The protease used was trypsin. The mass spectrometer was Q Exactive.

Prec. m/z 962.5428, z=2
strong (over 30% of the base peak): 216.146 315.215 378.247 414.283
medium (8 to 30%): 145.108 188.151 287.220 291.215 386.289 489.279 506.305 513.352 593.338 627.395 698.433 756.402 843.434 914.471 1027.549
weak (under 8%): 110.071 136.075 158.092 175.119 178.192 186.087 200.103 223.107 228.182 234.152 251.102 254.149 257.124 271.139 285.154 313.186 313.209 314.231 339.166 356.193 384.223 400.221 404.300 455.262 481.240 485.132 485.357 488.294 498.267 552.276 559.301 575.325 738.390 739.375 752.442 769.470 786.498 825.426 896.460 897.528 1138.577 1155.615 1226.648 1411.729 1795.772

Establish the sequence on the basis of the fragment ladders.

The neutral mass of the precursor (m/z 962.5428, 2+) is 1923.071 Da.

y series, read from the C-terminus, starting from water plus a proton (19.018):
y1 291.215: +272.197 = K(+144.10)
y2 378.247: +87.032 = S
y3 506.305: +128.058 = Q
y4 593.338: +87.033 = S
y5 756.402: +163.064 = Y
y6 843.434: +87.032 = S
y7 914.471: +71.037 = A
y8 1027.549: +113.078 = L/I
y9 1155.615: +128.066 = Q
y10 1226.648: +71.033 = A
y12 1411.729: +185.081 = perhaps A + N, or G + Q (order unknown)
From the final y ion to the whole peptide (MH+): 512.35 = residues not identified by this step

b fragments, read from the N-terminus, starting with one proton (1.007):
b1 216.146: +215.139 = A with the terminal +144.10
b2 315.215: +99.069 = V
b3 414.283: +99.068 = V
b4 513.352: +99.069 = V
b5 627.395: +114.043 = N
b6 698.433: +71.038 = A
b7 769.470: +71.037 = A
b8 897.528: +128.058 = Q

The match is the peptide [iTRAQ4plex]-AVVVNAAQLASYSQSK[iTRAQ4plex]. Its calculated mass is 1923.067 Da. These steps cannot tell L from I.

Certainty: very high
What each peak is:
136.075 imm Y
145.108 whole tag
158.092 NA-CO internal
186.087 NA internal
188.151 a1
200.103 AQ internal
216.146 b1
223.107 SY-CO internal
251.102 SY internal
257.124 NAA internal
271.139 AAQ internal
285.154 VNA internal
287.220 a2
291.215 y1
313.186 VVN internal
315.215 b2
356.193 VNAA internal
378.247 y2
384.223 VVNA internal
386.289 a3
400.221 QLAS internal
414.283 b3
485.357 a4
488.294 y3-H2O
489.279 y3-NH3
506.305 y3
513.352 b4
575.325 y4-H2O
593.338 y4
627.395 b5
698.433 b6
738.390 y5-H2O
739.375 y5-NH3
752.442 b7-NH3
756.402 y5
769.470 b7
825.426 y6-H2O
843.434 y6
896.460 y7-H2O
897.528 b8
914.471 y7
1027.549 y8
1138.577 y9-NH3
1155.615 y9
1226.648 y10
1411.729 y12